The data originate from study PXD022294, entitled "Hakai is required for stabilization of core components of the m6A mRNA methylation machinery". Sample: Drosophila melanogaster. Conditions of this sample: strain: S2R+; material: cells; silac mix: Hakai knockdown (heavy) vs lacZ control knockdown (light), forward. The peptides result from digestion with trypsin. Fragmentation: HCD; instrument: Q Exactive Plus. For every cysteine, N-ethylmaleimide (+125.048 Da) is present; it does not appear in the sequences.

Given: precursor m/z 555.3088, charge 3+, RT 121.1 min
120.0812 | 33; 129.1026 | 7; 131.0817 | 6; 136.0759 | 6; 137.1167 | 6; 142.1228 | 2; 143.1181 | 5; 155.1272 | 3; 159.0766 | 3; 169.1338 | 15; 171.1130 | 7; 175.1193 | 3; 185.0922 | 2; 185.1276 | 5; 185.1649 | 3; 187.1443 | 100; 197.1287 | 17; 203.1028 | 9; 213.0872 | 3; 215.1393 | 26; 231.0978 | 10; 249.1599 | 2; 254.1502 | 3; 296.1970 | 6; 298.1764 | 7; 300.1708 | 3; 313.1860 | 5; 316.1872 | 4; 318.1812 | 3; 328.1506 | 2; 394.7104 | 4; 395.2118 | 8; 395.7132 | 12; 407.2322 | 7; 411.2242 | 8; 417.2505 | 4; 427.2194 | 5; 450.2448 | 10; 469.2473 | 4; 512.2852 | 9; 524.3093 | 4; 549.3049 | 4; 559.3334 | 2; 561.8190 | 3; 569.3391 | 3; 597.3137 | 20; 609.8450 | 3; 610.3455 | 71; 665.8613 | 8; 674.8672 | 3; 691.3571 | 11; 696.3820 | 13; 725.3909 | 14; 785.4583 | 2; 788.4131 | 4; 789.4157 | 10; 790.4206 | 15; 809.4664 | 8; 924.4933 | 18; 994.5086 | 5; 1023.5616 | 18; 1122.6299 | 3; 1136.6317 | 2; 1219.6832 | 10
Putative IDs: {"TLTEPVVDLVFHQR(+10.01)": 0.99}
Calculated monoisotopic mass: 1662.8969 Da
Matched intensity: 72%
Backbone bonds with an ion: 12 of 13
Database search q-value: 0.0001
From protein: Coronin (coro, A0A0B4KEJ7)
Order taken from the database: T1-L2
Peak identities: 185.1276: y1 | 313.1860: y2 | 450.2448: y3 | 597.3137: y4 | 696.3820: y5 | 809.4664: y6 | 924.4933: y7 | 1023.5616: y8 | 512.2852: y8 2+ | 1122.6299: y9 | 561.8190: y9 2+ | 1219.6832: y10 | 610.3455: y10 2+ | 674.8672: y11 2+ | 725.3909: y12 2+ | 215.1393: b2 | 316.1872: b3 | 665.8613: y11-H2O 2+ | 197.1287: b2-H2O | 298.1764: b3-H2O | 427.2194: b4-H2O | 187.1443: a2 | 549.3049: precursor-H2O 3+ | 203.1028: int TE-CO | 213.0872: int TE-H2O | 231.0978: int TE | 296.1970: int PVV | 328.1506: int TEP | 411.2242: int PVVD | 524.3093: int PVVDL | 120.0812: imm(F)